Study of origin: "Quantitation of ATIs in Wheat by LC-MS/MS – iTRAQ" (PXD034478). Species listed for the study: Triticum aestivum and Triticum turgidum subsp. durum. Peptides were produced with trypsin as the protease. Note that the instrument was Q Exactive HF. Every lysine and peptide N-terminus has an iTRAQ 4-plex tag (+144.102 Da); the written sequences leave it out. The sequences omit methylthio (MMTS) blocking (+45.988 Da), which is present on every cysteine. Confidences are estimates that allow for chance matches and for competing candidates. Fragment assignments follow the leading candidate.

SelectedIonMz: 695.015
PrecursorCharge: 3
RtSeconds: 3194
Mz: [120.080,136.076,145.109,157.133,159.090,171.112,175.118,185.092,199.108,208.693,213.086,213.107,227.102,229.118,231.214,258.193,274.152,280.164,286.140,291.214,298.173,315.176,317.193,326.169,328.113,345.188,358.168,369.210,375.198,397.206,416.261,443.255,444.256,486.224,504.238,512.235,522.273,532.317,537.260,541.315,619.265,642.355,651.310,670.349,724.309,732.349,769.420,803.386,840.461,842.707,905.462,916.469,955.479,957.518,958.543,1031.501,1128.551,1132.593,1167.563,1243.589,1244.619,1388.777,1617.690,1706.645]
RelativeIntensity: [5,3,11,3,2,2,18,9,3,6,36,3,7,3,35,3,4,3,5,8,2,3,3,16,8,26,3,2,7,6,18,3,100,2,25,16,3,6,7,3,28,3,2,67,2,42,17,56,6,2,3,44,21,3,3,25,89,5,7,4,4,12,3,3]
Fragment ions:
  175.118 y1 +R
  375.198 y3 +AE
  504.238 y4 +E
  619.265 y5 +D
  732.349 y6 +L
  803.386 y7 +A
  916.469 y8 +L
  1031.501 y9 +D
  1128.551 y10 +P
  1243.589 y11 +D
  274.152 b1 +E
  345.188 b2 +A
  444.256 b3 +V
  541.315 b4 +P
  670.349 b5 +E
  769.420 b6 +V
  840.461 b7 +A
  955.479 b8 +D
  1167.563 b10 +PD
  358.168 y3-NH3
  486.224 y4-H2O
  317.193 a2
  416.261 a3
  642.355 a5
  171.112 AV internal
  185.092 DP-CO internal
  199.108 PE-CO internal
  213.086 DP internal
  227.102 PE internal
  229.118 EV internal
  286.140 VAD internal
  326.169 VPE internal
  328.113 DPD internal
  397.206 AVPE internal
  512.235 PEVAD internal
  145.109 cleaved tag
Candidates:
#1 EAVPEVADPDLALDEAER	0.99
Elemental formula: C86[13C]3H143N22[15N]O34; Monoisotopic mass: 2082.0239 Da; Matched intensity: 84%; Backbone bonds with an ion: 16 of 17; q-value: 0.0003; Neutral mass: 2082.023 Da; Order not shown by the fragments: A16-E17